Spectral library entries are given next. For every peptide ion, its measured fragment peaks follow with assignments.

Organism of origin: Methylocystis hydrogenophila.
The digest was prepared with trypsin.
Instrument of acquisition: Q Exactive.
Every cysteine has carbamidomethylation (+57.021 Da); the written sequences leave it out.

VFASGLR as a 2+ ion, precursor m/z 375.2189
Masse 55.055 Int. 5
Masse 69.247 Int. 1
Masse 70.066 Int. 7
Masse 72.082 Int. 100 (V immonium)
Masse 74.061 Int. 5
Masse 84.045 Int. 2
Masse 84.081 Int. 2
Masse 86.097 Int. 21 (L/I immonium)
Masse 101.071 Int. 4
Masse 102.055 Int. 2
Masse 110.072 Int. 3
Masse 112.087 Int. 2 (R-NH3 immonium)
Masse 120.081 Int. 69 (F immonium)
Masse 129.103 Int. 3
Masse 147.113 Int. 2
Masse 158.092 Int. 4 (y1-NH3)
Masse 159.076 Int. 2 (int(AS))
Masse 159.092 Int. 2
Masse 175.119 Int. 19 (y1)
Masse 176.108 Int. 1
Masse 177.101 Int. 4
Masse 191.118 Int. 4 (int(FA-CO))
Masse 193.611 Int. 1
Masse 219.113 Int. 3 (int(FA))
Masse 219.149 Int. 56 (a2)
Masse 221.129 Int. 38
Masse 233.165 Int. 2
Masse 247.144 Int. 16 (b2)
Masse 249.098 Int. 1
Masse 249.123 Int. 13
Masse 267.109 Int. 2
Masse 288.203 Int. 2 (y2)
Masse 301.187 Int. 2
Masse 312.168 Int. 3
Masse 316.678 Int. 2 (y6-H2O²⁺)
Masse 325.685 Int. 2 (y6²⁺)
Masse 328.199 Int. 2 (y3-NH3)
Masse 345.225 Int. 5 (y3)
Masse 366.177 Int. 2
Masse 369.189 Int. 2
Masse 386.215 Int. 19
Masse 432.257 Int. 19 (y4)
Masse 474.270 Int. 3
Masse 483.276 Int. 1
Masse 485.285 Int. 4 (y5-H2O)
Masse 486.269 Int. 2 (y5-NH3)
Masse 499.299 Int. 9
Masse 500.301 Int. 15
Masse 503.294 Int. 76 (y5)
Masse 524.253 Int. 2
Masse 647.366 Int. 3
Masse 650.362 Int. 26 (y6)
Conf.: 0.99

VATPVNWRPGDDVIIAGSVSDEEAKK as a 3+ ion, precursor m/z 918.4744
Masse 227.140 Int. 7
Masse 272.160 Int. 23 (b3)
Masse 311.172 Int. 6 (int(PVN))
Masse 346.244 Int. 6 (y3)
Masse 519.244 Int. 11
Masse 525.257 Int. 8 (y10²⁺)
Masse 560.775 Int. 18 (y11²⁺)
Masse 568.779 Int. 26
Masse 569.773 Int. 10
Masse 604.331 Int. 13 (y5)
Masse 610.293 Int. 6
Masse 617.317 Int. 11 (y12²⁺)
Masse 619.301 Int. 14
Masse 625.321 Int. 28
Masse 645.817 Int. 7 (b12-H2O²⁺)
Masse 654.819 Int. 9 (b12²⁺)
Masse 667.335 Int. 6
Masse 675.844 Int. 15
Masse 681.863 Int. 12
Masse 695.352 Int. 15 (b13-H2O²⁺)
Masse 704.357 Int. 20 (b13²⁺)
Masse 711.366 Int. 7
Masse 717.382 Int. 6
Masse 719.355 Int. 8 (y6)
Masse 732.393 Int. 8
Masse 751.888 Int. 15 (b14-H2O²⁺)
Masse 760.897 Int. 14 (b14²⁺)
Masse 761.396 Int. 14 (b14²⁺ 13C)
Masse 806.389 Int. 31 (y7)
Masse 808.421 Int. 9
Masse 817.441 Int. 7 (b15²⁺)
Masse 828.096 Int. 8 (y23³⁺)
Masse 828.425 Int. 16 (y23³⁺ 13C)
Masse 855.770 Int. 7
Masse 861.765 Int. 8
Masse 901.428 Int. 16
Masse 905.456 Int. 15 (y8)
Masse 912.805 Int. 10 (p-NH3³⁺)
Masse 922.456 Int. 10
Masse 924.504 Int. 9 (b8)
Masse 992.489 Int. 27 (y9)
Masse 1049.511 Int. 100 (y10)
Masse 1086.561 Int. 8 (y20²⁺)
Masse 1087.029 Int. 8
Masse 1102.537 Int. 6 (y11-H2O)
Masse 1120.547 Int. 88 (y11)
Masse 1136.548 Int. 16
Masse 1143.580 Int. 11 (y21²⁺)
Masse 1193.605 Int. 10 (b11)
Masse 1233.631 Int. 54 (y12)
Masse 1241.639 Int. 52 (y23²⁺)
Masse 1243.114 Int. 18
Masse 1249.632 Int. 16
Masse 1292.167 Int. 9 (y24²⁺)
Masse 1292.653 Int. 16
Masse 1308.635 Int. 12 (b12)
Masse 1328.179 Int. 8
Masse 1346.716 Int. 9 (y13)
Masse 1350.675 Int. 6
Masse 1362.714 Int. 7
Masse 1407.705 Int. 19 (b13)
Masse 1520.790 Int. 22 (b14)
Masse 1555.734 Int. 6
Masse 1633.869 Int. 7 (b15)
Conf.: 0.99

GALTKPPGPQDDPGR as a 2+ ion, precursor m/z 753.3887
Masse 129.102 Int. 30
Masse 147.113 Int. 2
Masse 175.119 Int. 4 (y1)
Masse 186.124 Int. 3
Masse 187.145 Int. 2 (int(LT-CO))
Masse 197.129 Int. 3 (int(LT-H2O))
Masse 212.140 Int. 4 (int(TK-H2O))
Masse 215.140 Int. 6 (int(LT))
Masse 230.114 Int. 2
Masse 230.150 Int. 33 (int(TK))
Masse 242.150 Int. 17 (b3)
Masse 297.193 Int. 2
Masse 298.175 Int. 5
Masse 315.203 Int. 4 (a4)
Masse 325.187 Int. 5 (b4-H2O)
Masse 325.223 Int. 3 (int(LTK-H2O))
Masse 329.193 Int. 62 (y3)
Masse 343.198 Int. 28 (b4)
Masse 343.233 Int. 2 (int(LTK))
Masse 380.192 Int. 3 (int(PGPQ))
Masse 444.221 Int. 6 (y4)
Masse 453.282 Int. 7 (b5-H2O)
Masse 469.720 Int. 2 (y9²⁺)
Masse 471.293 Int. 2 (b5)
Masse 508.251 Int. 2
Masse 518.247 Int. 33 (y10²⁺)
Masse 550.339 Int. 2 (b6-H2O)
Masse 568.346 Int. 5 (b6)
Masse 582.294 Int. 6 (y11²⁺)
Masse 592.271 Int. 3 (int(PPGPQD))
Masse 621.338 Int. 2
Masse 632.822 Int. 2 (y12²⁺)
Masse 689.370 Int. 4
Masse 707.299 Int. 22
Masse 735.375 Int. 2
Masse 835.393 Int. 1
Masse 841.379 Int. 10 (y8)
Masse 938.431 Int. 13 (y9)
Masse 1017.469 Int. 4 (y10-H2O)
Masse 1035.485 Int. 100 (y10)
Masse 1163.584 Int. 4 (y11)
Masse 1177.584 Int. 12 (b12)
Masse 1264.623 Int. 3 (y12)
Conf.: 0.99

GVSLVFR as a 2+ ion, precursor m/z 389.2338
Masse 60.045 Int. 1 (S immonium)
Masse 69.164 Int. 1
Masse 70.066 Int. 3
Masse 72.081 Int. 28 (V immonium)
Masse 86.097 Int. 8 (L/I immonium)
Masse 104.053 Int. 1
Masse 113.071 Int. 2
Masse 120.081 Int. 2 (F immonium)
Masse 129.102 Int. 100 (a2)
Masse 155.118 Int. 2
Masse 157.097 Int. 25 (b2)
Masse 158.092 Int. 1 (y1-NH3)
Masse 173.128 Int. 16 (int(SL-CO))
Masse 175.119 Int. 11 (y1)
Masse 199.108 Int. 1
Masse 201.123 Int. 7 (int(SL))
Masse 226.119 Int. 4 (b3-H2O)
Masse 244.129 Int. 4 (b3)
Masse 300.192 Int. 2 (int(VSL))
Masse 305.160 Int. 6 (y2-NH3)
Masse 311.210 Int. 2
Masse 322.187 Int. 10 (y2)
Masse 330.696 Int. 2
Masse 339.202 Int. 1 (b4-H2O)
Masse 380.231 Int. 4 (p-H2O²⁺)
Masse 404.228 Int. 2 (y3-NH3)
Masse 421.256 Int. 26 (y3)
Masse 534.339 Int. 10 (y4)
Masse 603.363 Int. 1 (y5-H2O)
Masse 621.372 Int. 56 (y5)
Masse 631.357 Int. 1
Conf.: 0.99